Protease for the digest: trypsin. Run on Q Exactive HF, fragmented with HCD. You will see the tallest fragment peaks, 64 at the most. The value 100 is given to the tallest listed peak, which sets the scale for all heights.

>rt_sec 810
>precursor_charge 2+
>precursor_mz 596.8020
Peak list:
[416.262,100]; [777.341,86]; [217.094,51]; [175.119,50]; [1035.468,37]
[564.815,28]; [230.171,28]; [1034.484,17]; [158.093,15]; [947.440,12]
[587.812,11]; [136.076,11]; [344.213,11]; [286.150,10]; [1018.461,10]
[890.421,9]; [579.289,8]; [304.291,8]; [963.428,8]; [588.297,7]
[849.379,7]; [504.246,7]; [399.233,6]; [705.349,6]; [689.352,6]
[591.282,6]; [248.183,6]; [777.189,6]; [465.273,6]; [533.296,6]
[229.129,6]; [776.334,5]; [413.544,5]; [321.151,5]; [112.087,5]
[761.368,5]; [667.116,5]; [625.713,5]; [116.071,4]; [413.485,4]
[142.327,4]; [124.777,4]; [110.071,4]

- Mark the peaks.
  immonium R-NH3 at 112.087, y(1)-NH3 at 158.093, y(1) at 175.119, y(2)-NH3 at 229.129, whole tag at 230.171, y(3)-NH3 at 286.150, b(1) at 344.213, y(4)-NH3 at 399.233, y(4) at 416.262, b(2) at 504.246, parent-NH3++ at 588.297, b(3) at 591.282, y(7) at 689.352, b(5) at 777.341, y(8) at 849.379, b(6) at 890.421, b(7) at 947.440

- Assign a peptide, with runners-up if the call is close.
  (tmt)-NC(cam)SADLGAR
Estimated probability: 0.99

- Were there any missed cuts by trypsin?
  None were missed.

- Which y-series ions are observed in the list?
  y1, y4, y7 and y8.

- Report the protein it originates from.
  Plexin-B1 (Plxnb1, D3ZDX5), residues 2063 to 2071.

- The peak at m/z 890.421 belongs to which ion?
  m/z: 890.421 | Ion: b(6) | Description: the first 6 residues (NCSADL), charge 1+